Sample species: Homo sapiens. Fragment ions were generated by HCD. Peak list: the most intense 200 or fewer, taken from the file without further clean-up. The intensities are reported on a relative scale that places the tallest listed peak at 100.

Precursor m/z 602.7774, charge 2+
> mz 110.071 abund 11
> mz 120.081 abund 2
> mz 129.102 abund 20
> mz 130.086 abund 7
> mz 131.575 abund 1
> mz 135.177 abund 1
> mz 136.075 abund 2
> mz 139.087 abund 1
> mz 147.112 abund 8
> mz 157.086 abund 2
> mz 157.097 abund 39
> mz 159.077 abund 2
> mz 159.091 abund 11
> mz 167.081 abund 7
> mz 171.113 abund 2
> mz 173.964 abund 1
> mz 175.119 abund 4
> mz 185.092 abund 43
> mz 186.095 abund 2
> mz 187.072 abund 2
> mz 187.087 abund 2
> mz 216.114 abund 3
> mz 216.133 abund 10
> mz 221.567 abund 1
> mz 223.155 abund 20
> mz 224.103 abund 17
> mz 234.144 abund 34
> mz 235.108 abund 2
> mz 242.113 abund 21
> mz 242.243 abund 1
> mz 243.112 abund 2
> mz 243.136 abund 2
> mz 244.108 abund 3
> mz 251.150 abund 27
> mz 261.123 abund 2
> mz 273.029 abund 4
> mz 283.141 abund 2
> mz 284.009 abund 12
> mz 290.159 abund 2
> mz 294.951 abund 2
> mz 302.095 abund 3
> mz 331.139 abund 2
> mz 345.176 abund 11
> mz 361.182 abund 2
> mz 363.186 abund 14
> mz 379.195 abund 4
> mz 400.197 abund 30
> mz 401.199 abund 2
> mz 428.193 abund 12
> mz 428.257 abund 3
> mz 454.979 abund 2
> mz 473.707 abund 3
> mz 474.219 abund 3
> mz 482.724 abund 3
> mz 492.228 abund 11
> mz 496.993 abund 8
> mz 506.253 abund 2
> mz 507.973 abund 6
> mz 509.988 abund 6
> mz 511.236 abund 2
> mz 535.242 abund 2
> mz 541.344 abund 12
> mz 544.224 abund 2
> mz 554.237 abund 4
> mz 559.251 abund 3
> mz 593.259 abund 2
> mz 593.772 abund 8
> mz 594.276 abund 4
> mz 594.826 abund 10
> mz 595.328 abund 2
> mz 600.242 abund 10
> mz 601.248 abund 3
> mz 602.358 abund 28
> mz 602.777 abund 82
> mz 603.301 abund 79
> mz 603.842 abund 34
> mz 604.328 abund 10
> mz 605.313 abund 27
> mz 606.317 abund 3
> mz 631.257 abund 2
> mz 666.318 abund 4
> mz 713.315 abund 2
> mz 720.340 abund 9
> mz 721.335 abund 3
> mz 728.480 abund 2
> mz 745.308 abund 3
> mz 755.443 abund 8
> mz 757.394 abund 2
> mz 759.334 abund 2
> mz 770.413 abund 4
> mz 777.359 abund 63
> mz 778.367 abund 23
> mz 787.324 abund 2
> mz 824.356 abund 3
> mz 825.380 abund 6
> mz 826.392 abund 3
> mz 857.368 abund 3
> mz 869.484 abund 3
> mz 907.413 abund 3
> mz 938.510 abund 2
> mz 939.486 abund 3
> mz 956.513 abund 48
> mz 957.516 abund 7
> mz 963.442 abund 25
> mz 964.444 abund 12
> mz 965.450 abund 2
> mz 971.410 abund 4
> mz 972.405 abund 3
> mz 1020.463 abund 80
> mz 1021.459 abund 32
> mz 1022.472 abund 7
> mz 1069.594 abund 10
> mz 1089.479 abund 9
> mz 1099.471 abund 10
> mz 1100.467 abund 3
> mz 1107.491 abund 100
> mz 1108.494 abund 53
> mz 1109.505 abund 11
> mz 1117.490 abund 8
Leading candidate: PSGWGDLEESK [0.99]
Modified residues: none
Formula: C52H77N13O20
Theoretical neutral mass: 1203.5408 Da
Neutral mass: 1203.540 Da
Order taken from the database: none
Marked peaks: 147.112 y1+, 234.144 y2+, 363.186 y3+, 492.228 y4+, 605.313 y5+, 720.340 y6+, 777.359 y7+, 963.442 y8+, 1020.463 y9+, 1107.491 y10+, 185.092 b2+, 242.113 b3+, 428.193 b4+, 600.242 b6+, 713.315 b7+, 971.410 b9+, 129.102 y1-H2O+, 130.086 y1-NH3+, 216.133 y2-H2O+, 345.176 y3-H2O+, 474.219 y4-H2O+, 473.707 y8-NH3++, 1089.479 y10-H2O+, 167.081 b2-H2O+, 224.103 b3-H2O+, 824.356 b8-H2O+, 157.097 a2+, 400.197 a4+, 593.772 precursor-H2O++, 602.777 precursor++, 216.114 internal GW-CO, 244.108 internal GW, 331.139 internal SGW, 159.091 immonium W, 186.095 b2+ isotope, 401.199 a4+ isotope, 594.276 precursor-H2O++ isotope, 601.248 b6+ isotope, 606.317 y5+ isotope, 778.367 y7+ isotope, 964.444 y8+ isotope, 965.450 y8+ 2nd isotope, 972.405 b9+ isotope, 1021.459 y9+ isotope, 1022.472 y9+ 2nd isotope, 1108.494 y10+ isotope, 1109.505 y10+ 2nd isotope